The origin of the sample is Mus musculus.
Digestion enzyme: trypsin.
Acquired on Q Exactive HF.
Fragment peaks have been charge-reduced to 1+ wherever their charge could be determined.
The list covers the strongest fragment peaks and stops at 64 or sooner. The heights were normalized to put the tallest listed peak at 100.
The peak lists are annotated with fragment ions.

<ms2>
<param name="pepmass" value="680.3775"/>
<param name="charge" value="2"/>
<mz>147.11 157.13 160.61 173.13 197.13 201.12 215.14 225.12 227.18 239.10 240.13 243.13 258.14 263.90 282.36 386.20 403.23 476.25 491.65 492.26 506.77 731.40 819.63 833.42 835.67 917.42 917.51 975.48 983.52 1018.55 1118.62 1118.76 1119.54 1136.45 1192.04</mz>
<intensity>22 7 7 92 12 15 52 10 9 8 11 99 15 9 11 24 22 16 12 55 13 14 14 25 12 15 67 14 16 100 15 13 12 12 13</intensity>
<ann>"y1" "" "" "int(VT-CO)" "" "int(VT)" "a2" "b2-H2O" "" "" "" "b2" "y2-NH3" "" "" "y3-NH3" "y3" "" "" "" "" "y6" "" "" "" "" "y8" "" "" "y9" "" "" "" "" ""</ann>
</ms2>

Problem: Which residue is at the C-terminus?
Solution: Lysine (K)

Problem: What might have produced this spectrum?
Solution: ELVTSVQSLQQK
Assignment confidence: firm

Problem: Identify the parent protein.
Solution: Centrosomal protein of 85 kDa-like (Cep85l, A0A1W2P884), residues 576 to 587.